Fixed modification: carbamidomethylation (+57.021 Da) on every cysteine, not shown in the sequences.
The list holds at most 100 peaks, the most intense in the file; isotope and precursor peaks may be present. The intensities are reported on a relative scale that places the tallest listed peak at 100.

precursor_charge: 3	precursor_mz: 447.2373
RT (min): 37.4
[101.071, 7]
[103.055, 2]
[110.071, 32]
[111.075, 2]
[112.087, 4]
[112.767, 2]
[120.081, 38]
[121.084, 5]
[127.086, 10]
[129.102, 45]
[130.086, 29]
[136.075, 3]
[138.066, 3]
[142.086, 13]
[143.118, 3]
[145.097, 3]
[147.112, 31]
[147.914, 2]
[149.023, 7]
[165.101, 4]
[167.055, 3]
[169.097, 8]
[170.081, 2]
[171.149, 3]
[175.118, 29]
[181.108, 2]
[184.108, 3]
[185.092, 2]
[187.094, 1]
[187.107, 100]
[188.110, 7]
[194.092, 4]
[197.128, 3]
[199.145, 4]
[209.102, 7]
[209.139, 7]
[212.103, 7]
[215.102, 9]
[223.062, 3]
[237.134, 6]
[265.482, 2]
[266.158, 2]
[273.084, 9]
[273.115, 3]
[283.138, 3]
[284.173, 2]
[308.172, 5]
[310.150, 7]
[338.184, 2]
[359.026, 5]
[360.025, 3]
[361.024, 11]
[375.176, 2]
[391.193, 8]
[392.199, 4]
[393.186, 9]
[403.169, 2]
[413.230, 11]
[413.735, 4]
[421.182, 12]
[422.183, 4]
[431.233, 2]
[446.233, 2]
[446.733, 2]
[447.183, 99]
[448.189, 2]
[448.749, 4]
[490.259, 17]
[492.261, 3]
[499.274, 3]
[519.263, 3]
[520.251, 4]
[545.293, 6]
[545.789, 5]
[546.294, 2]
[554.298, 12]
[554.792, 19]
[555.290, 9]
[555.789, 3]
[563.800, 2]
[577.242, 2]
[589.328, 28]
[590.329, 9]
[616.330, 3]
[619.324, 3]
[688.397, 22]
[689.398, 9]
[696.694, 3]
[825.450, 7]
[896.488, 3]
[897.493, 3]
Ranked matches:
#1 DVQTAHVVVTDR (confidence 99%)
Mods: none
Error: +0.7 ppm
Bond coverage: 9 of 11
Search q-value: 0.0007
Measured neutral mass: 1338.690 Da
Order not fixed by the main ion series: D1-V2, T10-D11
Explained peaks: 101.071 -> Imm-Q; 110.071 -> Imm-H; 111.075 -> Imm-H 13C; 112.087 -> Imm-R-NH3; 171.149 -> internal-VV-CO; 175.118 -> y1; 181.108 -> internal-AH-CO; 187.094 -> y3-H2O^2; 187.107 -> a2; 188.110 -> a2 13C; 199.145 -> internal-VV; 209.102 -> internal-AH; 209.139 -> internal-HV-CO; 215.102 -> b2; 237.134 -> internal-HV; 273.115 -> y2-NH3; 308.172 -> internal-AHV; 310.150 -> internal-TAH; 391.193 -> y3; 392.199 -> y3 13C; 413.230 -> y7^2; 413.735 -> y7^2 13C; 490.259 -> y4; 499.274 -> y9^2; 554.298 -> y10-H2O^2; 554.792 -> y10-NH3^2; 555.290 -> y10-NH3^2 13C; 555.789 -> y10-NH3^2 13C2; 589.328 -> y5; 590.329 -> y5 13C; 688.397 -> y6; 689.398 -> y6 13C; 825.450 -> y7; 896.488 -> y8; 897.493 -> y8 13C

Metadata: The protease used was trypsin. Data were collected with HCD fragmentation on Q Exactive.